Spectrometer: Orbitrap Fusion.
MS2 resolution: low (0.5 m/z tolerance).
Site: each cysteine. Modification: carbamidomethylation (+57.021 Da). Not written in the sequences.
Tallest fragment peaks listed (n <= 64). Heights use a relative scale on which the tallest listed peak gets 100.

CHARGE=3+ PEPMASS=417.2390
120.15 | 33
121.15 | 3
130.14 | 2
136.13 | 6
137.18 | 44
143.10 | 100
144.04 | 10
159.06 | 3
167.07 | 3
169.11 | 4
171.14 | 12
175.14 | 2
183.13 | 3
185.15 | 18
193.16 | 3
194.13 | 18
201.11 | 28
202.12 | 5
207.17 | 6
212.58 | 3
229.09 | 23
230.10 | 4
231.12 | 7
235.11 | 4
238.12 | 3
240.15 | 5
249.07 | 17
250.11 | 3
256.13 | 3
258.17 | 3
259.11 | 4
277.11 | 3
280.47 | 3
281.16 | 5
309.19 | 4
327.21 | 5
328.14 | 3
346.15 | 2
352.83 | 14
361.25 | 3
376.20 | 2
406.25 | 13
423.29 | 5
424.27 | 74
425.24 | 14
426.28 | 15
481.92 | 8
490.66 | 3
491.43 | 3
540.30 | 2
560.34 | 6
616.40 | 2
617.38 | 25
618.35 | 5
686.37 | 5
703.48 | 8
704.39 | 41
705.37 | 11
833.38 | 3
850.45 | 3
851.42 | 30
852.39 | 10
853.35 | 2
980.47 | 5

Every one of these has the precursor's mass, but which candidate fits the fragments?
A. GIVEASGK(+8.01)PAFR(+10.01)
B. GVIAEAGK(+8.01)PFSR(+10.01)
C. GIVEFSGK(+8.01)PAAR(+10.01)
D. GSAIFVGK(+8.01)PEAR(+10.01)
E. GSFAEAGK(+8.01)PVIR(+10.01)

Option C. Per candidate, the matched b and y ions number 11 for A, 5 for B, 17 for C, 6 for D and 2 for E.

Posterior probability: 0.99
Fragment annotation: y1 (185.15), y2 (256.13), y3 (327.21), y4 (424.27), y4^2 (212.58), y5 (560.34), y6 (617.38), y7 (704.39), y7^2 (352.83), y8 (851.42), y8^2 (426.28), y9 (980.47), y10^2 (540.30), b2 (171.14), y1-H2O (167.07), y2-H2O (238.12), y4-H2O (406.25), y7-H2O (686.37), y9-H2O^2 (481.92), a2 (143.10), F immonium (120.15), y4+i (425.24), y6+i (618.35), y7+i (705.37), y8+i (852.39)